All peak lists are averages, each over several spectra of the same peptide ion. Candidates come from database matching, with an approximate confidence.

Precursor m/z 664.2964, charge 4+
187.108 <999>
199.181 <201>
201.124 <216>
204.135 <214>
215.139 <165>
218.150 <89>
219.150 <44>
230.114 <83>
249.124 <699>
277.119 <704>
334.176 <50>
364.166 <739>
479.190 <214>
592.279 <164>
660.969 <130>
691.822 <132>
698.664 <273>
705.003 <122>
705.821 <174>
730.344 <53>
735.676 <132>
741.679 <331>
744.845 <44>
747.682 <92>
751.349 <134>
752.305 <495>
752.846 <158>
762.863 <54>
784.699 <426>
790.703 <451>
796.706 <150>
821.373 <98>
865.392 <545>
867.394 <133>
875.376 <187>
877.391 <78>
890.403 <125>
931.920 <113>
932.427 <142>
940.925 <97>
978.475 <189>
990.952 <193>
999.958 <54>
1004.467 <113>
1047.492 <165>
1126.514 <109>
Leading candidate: SVFELT(ph)QQHHHDHLIC(cam)LDC(cam)GK
Conf.: high
Elemental formula: C110H169N34O37PS2
Explained intensity: 56%
Bond coverage: 11 of 20
Stretches of unproven order: S1-V2, E4-Q8, H10-H13, G20-K21
Ion assignments: {"b2": 187.108, "y2": 204.135, "FE-CO internal": 249.124, "FE internal": 277.119, "b3": 334.176, "y3": 364.166, "y4": 479.190, "y5": 592.279, "y6": 752.305, "y12++": 752.846, "y13++": 821.373, "y7": 865.392, "y15-NH3++": 940.925, "y8": 978.475, "y16-H3PO4++": 990.952, "y17-H3PO4++": 1047.492}

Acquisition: Organism(s): Escherichia coli. Fragmentation mode: HCD.